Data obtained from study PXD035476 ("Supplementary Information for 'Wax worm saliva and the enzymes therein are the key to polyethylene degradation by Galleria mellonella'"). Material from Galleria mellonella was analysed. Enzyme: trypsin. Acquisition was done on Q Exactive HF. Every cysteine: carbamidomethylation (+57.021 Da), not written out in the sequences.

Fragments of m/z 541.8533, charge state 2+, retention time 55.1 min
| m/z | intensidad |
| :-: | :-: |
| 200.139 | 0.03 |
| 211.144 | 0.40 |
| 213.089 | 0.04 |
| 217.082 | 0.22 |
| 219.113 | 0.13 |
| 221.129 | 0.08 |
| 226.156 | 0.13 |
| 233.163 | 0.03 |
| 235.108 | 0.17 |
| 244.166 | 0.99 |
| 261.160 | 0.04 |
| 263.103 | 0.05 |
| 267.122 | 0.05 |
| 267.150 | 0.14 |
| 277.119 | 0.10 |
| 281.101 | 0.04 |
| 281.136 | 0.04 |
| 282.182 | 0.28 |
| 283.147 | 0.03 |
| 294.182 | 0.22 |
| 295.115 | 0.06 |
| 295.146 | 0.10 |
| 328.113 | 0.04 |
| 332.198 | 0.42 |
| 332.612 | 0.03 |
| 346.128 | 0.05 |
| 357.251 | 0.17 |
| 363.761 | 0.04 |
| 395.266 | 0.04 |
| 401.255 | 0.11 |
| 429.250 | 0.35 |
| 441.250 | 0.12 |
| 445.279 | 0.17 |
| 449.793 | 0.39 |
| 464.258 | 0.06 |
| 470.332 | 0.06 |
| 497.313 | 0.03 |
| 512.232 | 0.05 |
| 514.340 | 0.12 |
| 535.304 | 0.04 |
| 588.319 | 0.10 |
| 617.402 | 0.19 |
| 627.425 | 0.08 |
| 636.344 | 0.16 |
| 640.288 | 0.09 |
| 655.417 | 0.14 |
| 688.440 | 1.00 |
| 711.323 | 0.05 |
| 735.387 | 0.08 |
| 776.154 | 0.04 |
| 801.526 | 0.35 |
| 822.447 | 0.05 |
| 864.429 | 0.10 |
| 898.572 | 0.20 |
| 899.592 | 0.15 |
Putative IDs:
#1 LAPIAFILPK	0.99
Molecular formula: C55H91N11O11; Monoisotopic mass: 1081.6900 Da; Explained intensity: 65%; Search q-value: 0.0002
Ions assigned:
mz,ion
244.166,y2
357.251,y3
470.332,y4
617.402,y5
688.440,y6
801.526,y7
898.572,y8
449.793,y8 2+
282.182,b3
395.266,b4
226.156,y2-H2O
211.144,PI internal
219.113,AF internal
233.163,FI-CO internal
261.160,FI internal
332.198,IAF internal
429.250,PIAF internal
445.279,IAFI internal
655.417,PIAFIL internal
Likely also present: SEEFFFFK, charge 2, m/z 540.76; its peaks: b2 217.082, y2 294.182, b3 346.128, y3 441.250, y4 588.319, y5 735.387, y6 864.429